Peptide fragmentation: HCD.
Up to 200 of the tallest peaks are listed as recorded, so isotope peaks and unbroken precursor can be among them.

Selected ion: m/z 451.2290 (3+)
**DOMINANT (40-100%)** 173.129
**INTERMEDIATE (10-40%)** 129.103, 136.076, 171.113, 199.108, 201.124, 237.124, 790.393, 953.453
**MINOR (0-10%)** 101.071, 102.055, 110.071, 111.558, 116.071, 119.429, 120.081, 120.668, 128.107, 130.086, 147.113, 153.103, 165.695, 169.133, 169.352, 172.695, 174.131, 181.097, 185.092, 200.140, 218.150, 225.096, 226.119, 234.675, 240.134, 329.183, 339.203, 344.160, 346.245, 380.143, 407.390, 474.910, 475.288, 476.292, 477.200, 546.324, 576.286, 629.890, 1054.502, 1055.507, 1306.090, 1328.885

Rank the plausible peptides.
1) SLPTYDEAEKAK (0.99)

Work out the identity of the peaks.
147.11 y1 | 218.15 y2 | 346.25 y3 | 475.29 y4 | 546.32 y5 | 790.39 y7 | 953.45 y8 | 1054.50 y9 | 576.29 y10^2 | 201.12 b2 | 129.10 y1-H2O | 130.09 y1-NH3 | 200.14 y2-H2O | 329.18 y6-H2O^2 | 173.13 a2 | 171.11 int PT-CO | 181.10 int PT-H2O | 199.11 int PT | 380.14 int TYD | 477.20 int PTYD | 102.06 immonium E | 136.08 immonium Y | 174.13 a2 M+1 | 476.29 y4 M+1 | 1055.51 y9 M+1

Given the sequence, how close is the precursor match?
theoretical_mz=451.2295; error=-1.1 ppm.

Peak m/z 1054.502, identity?
That peak, m/z 1054.502, is y9: the last 9 residues (TYDEAEKAK), charge 1+.